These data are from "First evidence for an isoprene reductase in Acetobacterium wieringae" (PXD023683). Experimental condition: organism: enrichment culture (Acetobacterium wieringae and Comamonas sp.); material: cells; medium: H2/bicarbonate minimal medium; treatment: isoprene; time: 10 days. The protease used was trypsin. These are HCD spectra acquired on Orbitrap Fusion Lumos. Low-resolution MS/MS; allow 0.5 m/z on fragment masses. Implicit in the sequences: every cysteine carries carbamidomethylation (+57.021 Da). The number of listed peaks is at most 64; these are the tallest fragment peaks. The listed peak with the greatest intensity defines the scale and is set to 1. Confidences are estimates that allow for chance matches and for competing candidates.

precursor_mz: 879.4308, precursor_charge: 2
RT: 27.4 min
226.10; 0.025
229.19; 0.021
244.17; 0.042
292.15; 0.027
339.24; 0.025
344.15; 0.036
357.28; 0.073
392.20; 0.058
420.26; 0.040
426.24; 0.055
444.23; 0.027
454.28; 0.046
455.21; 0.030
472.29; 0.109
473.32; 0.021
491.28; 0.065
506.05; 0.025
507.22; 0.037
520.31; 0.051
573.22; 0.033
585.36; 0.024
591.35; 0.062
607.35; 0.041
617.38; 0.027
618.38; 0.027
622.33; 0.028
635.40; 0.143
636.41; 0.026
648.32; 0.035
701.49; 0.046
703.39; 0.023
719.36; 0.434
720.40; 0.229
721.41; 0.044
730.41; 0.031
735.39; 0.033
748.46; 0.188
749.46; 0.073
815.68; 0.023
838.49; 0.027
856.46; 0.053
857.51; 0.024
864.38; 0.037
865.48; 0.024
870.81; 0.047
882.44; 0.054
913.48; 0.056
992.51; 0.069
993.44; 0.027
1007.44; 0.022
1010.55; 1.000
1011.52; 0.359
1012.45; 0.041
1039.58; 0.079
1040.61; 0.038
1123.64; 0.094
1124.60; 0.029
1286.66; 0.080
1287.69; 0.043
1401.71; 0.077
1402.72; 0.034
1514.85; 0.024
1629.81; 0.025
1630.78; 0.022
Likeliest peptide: KDIDYIPGHPMAGSEK
How sure: almost certain, 99%
Modified residues: none
Elemental formula: C77H120N20O25S
Calculated monoisotopic mass: 1756.8454 Da
Error: +0.9 ppm
Matched intensity: 75%
Observed mass: 1756.847 Da
What each peak is: 1010.55: y10+ | 719.36: y7+ | 1011.52: y10+ M+1 | 748.46: b6+ | 635.40: b5+ | 472.29: b4+ | 1123.64: y11+ | 1286.66: y12+ | 1039.58: b9+ | 1401.71: y13+ | 749.46: b6+ M+1 | 357.28: b3+ | 992.51: y10-H2O+ | 491.28: y5+ | 913.48: y9+ | 856.46: y8+ | 454.28: b4-H2O+ | 1287.69: y12+ M+1 | 244.17: b2+ | 607.35: a5+ | 420.26: y4+ | 1040.61: b9+ M+1 | 1402.72: y13+ M+1 | 730.41: b6-H2O+ | 1124.60: y11+ M+1 | 622.33: y6+ | 838.49: y8-H2O+ | 444.23: a4+ | 617.38: b5-H2O+ | 636.41: b5+ M+1 | 226.10: b2-H2O+ | 1629.81: y15+ | 339.24: b3-H2O+ | 1514.85: y14+ | 857.51: y8+ M+1 | 1630.78: y15+ M+1